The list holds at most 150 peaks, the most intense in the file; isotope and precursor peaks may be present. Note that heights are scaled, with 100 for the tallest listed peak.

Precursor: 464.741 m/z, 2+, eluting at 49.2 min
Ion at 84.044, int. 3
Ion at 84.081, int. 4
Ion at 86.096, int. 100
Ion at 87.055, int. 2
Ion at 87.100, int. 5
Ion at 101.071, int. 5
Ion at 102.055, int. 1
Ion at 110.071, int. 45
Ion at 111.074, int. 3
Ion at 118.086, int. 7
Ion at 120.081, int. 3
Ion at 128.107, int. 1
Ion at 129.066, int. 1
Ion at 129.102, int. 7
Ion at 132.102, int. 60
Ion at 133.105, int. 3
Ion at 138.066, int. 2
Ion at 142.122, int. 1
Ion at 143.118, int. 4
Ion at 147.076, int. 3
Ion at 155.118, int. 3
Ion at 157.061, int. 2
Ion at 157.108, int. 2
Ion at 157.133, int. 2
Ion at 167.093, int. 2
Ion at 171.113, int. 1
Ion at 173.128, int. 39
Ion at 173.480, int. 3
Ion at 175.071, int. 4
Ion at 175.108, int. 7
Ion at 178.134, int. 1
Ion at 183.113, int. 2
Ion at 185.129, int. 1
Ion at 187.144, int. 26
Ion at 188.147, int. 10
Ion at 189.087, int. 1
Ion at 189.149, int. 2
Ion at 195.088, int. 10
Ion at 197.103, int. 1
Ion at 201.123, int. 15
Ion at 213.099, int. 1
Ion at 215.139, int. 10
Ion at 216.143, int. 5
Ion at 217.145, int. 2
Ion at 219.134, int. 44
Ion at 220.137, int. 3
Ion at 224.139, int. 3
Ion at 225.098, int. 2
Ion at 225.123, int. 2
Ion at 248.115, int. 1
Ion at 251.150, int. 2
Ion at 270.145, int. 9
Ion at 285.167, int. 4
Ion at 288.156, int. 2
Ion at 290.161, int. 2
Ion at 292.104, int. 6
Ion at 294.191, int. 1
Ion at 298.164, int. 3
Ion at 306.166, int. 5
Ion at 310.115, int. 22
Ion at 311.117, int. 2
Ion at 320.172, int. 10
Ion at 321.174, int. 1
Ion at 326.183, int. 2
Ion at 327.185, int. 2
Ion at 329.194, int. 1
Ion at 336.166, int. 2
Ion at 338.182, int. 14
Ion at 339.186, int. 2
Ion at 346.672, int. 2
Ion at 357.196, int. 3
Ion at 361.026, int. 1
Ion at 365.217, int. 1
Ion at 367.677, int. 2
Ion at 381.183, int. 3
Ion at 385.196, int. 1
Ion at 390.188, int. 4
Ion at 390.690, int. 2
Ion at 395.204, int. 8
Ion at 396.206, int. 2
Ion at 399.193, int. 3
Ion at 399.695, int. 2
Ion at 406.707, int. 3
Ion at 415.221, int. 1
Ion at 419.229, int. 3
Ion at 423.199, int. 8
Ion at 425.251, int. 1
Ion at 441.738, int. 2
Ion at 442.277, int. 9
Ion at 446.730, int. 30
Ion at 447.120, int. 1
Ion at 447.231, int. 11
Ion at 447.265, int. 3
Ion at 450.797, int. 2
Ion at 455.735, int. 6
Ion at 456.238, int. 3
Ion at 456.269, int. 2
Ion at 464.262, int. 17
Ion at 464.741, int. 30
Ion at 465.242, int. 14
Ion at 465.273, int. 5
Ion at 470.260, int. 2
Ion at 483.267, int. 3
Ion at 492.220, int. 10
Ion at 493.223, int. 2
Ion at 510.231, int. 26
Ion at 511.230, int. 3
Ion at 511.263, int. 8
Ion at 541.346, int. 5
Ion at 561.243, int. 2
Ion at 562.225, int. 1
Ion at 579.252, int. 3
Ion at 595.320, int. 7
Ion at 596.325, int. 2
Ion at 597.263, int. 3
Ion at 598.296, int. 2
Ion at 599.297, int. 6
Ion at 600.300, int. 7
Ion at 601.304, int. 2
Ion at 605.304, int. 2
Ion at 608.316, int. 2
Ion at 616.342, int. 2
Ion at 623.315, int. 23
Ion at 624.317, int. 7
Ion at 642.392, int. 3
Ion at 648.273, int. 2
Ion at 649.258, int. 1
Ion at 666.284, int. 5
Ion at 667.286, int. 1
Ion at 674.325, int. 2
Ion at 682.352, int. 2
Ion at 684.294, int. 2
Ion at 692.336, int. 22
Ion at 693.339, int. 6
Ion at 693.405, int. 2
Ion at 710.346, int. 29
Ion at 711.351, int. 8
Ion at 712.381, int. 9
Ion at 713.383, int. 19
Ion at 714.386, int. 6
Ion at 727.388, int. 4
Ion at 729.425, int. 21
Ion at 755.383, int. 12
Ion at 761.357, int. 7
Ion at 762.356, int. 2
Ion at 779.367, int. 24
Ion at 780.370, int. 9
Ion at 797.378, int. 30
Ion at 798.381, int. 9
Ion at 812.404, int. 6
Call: SLHGDISSL
How sure: 0.99
Runners-up: none
PTMs: none; Molecular formula: C39H65N11O15; Calculated monoisotopic mass: 927.4662 Da; Matched intensity: 63%; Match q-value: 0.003; From protein: Nuclear pore complex protein Nup214 (NUP214, P35658); Taxon: Homo sapiens; Observed mass: 927.467 Da; Order not shown by the fragments: S1-L2
Fragment annotation:
- y1, 132.102
- y2, 219.134
- y3, 306.166
- b2, 201.123
- b3, 338.182
- b4, 395.204
- b5, 510.231
- b6, 623.315
- b7, 710.346
- b8, 797.378
- b8²⁺, 399.193
- y3-H2O, 288.156
- b2-H2O, 183.113
- b3-H2O, 320.172
- b5-H2O, 492.220
- b6-H2O, 605.304
- b7-H2O, 692.336
- b7-H2O²⁺, 346.672
- b8-H2O, 779.367
- b8-H2O²⁺, 390.188
- a2, 173.128
- a6, 595.320
- a7, 682.352
- prec-H2O²⁺, 455.735
- prec²⁺, 464.741
- internal SS-CO, 147.076
- internal SS-H2O, 157.061
- internal HG-CO, 167.093
- internal SS, 175.071
- internal HG, 195.088
- internal LH, 251.150
- internal HGD, 310.115
- internal LHGD, 423.199
- immonium L/I, 86.096
- immonium H, 110.071
- immonium L/I iso1, 87.100
- immonium H iso1, 111.074
- y1 iso1, 133.105
- y2 iso1, 220.137
- internal HGD iso1, 311.117
- b3-H2O iso1, 321.174
- b3 iso1, 339.186
- b8-H2O²⁺ iso1, 390.690
- b4 iso1, 396.206
- b8²⁺ iso1, 399.695
- prec-H2O²⁺ iso1, 456.238
- prec²⁺ iso1, 465.242
- b5-H2O iso1, 493.223
- b5 iso1, 511.230
- a6 iso1, 596.325
- b6 iso1, 624.317
- b7-H2O iso1, 693.339
- b7 iso1, 711.351
- b8-H2O iso1, 780.370
- b8 iso1, 798.381

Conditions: The sample was prepared from Homo sapiens. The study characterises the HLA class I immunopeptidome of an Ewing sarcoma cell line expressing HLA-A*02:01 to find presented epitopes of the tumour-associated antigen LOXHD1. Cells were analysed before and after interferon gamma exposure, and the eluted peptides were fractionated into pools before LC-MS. The sample: run type: fraction series; strain: SK-N-MC expressing HLA-A*02:01; material: cells; health: Ewing sarcoma; treatment: interferon gamma; dose: 100 IU/mL; time: 24 h; extract: HLA class I peptides (bb7.2 immunoprecipitation); fraction: 8. A protease was not used on the sample before the peptides were measured. The measurements used Orbitrap Fusion as the mass spectrometer and HCD for fragmentation.